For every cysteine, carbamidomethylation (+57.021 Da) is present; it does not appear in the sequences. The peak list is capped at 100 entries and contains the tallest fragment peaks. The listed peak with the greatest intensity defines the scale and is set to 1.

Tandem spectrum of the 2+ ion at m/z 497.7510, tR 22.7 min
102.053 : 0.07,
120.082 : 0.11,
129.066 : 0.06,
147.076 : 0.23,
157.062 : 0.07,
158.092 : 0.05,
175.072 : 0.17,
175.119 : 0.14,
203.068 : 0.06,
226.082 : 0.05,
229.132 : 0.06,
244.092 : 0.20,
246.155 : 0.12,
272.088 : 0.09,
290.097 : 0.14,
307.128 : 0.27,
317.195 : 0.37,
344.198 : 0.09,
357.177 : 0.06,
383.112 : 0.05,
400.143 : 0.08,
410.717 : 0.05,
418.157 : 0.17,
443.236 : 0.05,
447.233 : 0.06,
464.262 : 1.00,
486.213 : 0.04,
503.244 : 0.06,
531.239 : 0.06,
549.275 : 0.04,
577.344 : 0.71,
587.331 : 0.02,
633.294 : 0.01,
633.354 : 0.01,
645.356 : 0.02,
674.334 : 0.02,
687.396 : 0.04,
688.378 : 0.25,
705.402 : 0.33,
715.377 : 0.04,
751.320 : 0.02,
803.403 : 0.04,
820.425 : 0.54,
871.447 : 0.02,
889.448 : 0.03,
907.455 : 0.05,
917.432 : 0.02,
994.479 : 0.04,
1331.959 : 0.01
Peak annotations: 120.082 immonium F, 147.076 a2, 157.062 b2-H2O, 158.092 y1-NH3, 175.072 b2, 175.119 y1, 229.132 y2-NH3, 244.092 int(DQ), 246.155 y2, 272.088 b3-H2O, 290.097 b3, 317.195 y3, 357.177 int(DQL), 400.143 b4-H2O, 410.717 y7^2, 418.157 b4, 447.233 y4-NH3, 464.262 y4, 503.244 a5, 531.239 b5, 577.344 y5, 688.378 y6-NH3, 705.402 y6, 803.403 y7-NH3, 820.425 y7, 889.448 y8-H2O, 907.455 y8
Hits:
1. SSDQLFAAR [firm]
Mods: none
Elemental formula: C42H67N13O15
Matched intensity: 83%
Source protein: Annexin (LOC101505987, A0A1S2Z701)
Location: 114-122
Protein's organism: Cicer arietinum
Neutral mass: 993.487 Da

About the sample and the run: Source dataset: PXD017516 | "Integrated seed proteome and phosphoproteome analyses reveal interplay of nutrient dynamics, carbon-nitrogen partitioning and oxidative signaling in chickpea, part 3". Material from Cicer arietinum was analysed. Recorded for this sample: material: seed; extract: TiO2 phosphopeptide enrichment. Protein digestion was performed with trypsin. Mass spectrometer: TripleTOF 6600.